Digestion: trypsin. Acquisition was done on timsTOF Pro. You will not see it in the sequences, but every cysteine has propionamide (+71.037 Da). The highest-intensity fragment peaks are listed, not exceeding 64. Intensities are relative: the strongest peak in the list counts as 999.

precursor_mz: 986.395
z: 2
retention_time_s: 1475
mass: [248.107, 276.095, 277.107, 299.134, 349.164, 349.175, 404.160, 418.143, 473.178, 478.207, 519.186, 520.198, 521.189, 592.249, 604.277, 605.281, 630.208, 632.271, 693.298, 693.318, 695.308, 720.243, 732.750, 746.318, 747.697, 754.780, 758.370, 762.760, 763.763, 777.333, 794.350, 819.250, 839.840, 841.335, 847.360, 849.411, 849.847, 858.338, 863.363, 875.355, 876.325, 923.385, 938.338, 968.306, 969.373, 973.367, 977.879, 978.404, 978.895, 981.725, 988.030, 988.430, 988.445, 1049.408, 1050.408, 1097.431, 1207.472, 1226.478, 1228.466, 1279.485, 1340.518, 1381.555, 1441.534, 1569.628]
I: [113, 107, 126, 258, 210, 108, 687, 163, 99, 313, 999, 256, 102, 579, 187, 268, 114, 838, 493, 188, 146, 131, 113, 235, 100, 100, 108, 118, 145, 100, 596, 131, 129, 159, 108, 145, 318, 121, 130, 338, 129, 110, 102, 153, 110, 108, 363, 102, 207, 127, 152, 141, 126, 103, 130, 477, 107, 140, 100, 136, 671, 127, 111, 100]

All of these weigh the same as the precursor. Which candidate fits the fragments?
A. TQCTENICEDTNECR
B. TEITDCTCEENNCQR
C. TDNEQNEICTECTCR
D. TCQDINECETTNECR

D, TCQDINECETTNECR. b and y ions with a match: 6 for A, 0 for B, 1 for C and 16 for D.

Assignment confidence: 0.99
Fragment matches:
248.107 a2
349.164 y2
404.160 b3
478.207 y3
519.186 b4
592.249 y4
604.277 a5
632.271 b5
693.298 y5
746.318 b6
794.350 y6
839.840 y13-H2O++
847.360 a7
858.338 b7-NH3
875.355 b7
923.385 y7
977.879 p-NH3++
1049.408 b8
1050.408 b8 13C
1097.431 y8
1226.478 y9
1279.485 b10
1340.518 y10